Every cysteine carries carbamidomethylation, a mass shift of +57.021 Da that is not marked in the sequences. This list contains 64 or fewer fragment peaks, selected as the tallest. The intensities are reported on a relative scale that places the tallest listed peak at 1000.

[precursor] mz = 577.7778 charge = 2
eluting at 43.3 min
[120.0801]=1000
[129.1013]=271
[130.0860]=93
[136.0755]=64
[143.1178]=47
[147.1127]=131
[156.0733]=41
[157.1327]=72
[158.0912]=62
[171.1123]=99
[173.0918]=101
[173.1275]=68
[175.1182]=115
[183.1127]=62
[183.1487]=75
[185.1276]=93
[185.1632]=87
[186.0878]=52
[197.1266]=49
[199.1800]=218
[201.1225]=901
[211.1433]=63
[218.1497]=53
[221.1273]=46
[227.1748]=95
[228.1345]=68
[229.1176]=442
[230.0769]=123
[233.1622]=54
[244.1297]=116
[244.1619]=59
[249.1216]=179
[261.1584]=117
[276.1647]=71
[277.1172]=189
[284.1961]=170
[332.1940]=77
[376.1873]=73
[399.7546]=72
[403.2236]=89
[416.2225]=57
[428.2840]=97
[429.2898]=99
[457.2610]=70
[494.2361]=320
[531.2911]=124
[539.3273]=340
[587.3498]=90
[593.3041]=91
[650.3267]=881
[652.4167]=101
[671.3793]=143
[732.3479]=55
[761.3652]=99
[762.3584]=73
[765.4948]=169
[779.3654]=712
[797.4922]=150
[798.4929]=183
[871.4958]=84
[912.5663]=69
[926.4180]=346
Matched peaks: 175.1182 y1, 276.1647 y2, 494.2361 y4, 593.3041 y5, 650.3267 y6, 779.3654 y7, 229.1176 b2, 376.1873 b3, 158.0912 y1-NH3, 761.3652 y7-H2O, 201.1225 a2, 233.1622 LF-CO internal, 244.1297 GVS internal, 249.1216 FE-CO internal, 261.1584 LF internal, 277.1172 FE internal, 120.0801 imm(F)
Peptide: DLFEGVSMTR (99%)
Mods: none
Explained intensity: 53%
Bond coverage: 7 of 9
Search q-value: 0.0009
From protein: GrpE protein homolog, mitochondrial (C34C12.8, Q18421)
Location: 158-167
Species: Caenorhabditis elegans

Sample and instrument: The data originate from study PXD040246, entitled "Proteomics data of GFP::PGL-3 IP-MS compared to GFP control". The specimen is from Caenorhabditis elegans. Sample conditions: material: embryos; treatment: heat stress (26 °C); extract: GFP-Trap immunoprecipitation. Proteins were cut into peptides with trypsin. The instrument in this experiment was Orbitrap Exploris 480; ions were fragmented by HCD.